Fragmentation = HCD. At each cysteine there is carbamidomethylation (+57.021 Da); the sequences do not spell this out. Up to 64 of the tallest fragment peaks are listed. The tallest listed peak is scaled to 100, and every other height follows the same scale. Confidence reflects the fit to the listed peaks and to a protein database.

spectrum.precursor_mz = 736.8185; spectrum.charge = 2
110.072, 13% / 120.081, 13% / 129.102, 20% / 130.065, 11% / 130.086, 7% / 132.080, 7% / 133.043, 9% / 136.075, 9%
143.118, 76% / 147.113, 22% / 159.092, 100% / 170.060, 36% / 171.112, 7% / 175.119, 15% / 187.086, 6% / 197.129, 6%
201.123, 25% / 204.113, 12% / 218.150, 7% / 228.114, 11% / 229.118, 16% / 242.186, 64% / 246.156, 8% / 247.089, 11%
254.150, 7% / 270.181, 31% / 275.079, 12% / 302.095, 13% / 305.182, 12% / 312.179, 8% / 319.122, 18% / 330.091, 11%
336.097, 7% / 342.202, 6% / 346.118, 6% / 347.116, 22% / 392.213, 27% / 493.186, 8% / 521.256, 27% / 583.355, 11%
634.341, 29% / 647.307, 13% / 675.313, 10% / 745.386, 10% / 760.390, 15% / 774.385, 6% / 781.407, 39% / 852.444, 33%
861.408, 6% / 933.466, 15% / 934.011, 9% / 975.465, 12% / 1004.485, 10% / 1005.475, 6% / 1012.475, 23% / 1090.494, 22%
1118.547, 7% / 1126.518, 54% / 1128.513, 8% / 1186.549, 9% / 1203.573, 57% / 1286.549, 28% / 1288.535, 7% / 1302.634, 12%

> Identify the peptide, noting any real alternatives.
- WCNCAFLESSAK, probability 0.99

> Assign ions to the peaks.
147.113 y1, 218.150 y2, 305.182 y3, 392.213 y4, 521.256 y5, 634.341 y6, 781.407 y7, 852.444 y8, 1012.475 y9, 1126.518 y10, 1286.549 y11, 347.116 b2, 129.102 y1-H2O, 130.086 y1-NH3, 201.123 y2-NH3, 319.122 a2, 275.079 int. CN, 346.118 int. NCA, 493.186 int. NCAF, 120.081 immonium F, 133.043 immonium C(cam), 159.092 immonium W

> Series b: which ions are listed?
b2.

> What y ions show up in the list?
y1, y2, y3, y4, y5, y6, y7, y8, y9, y10 and y11.

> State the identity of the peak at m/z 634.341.
m/z: 634.341 | Ion: y6 | Description: the last 6 residues (LESSAK), charge 1+

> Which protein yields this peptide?
Ras-related protein Rap-1A (RAP1A, P62834), residues 138 to 149.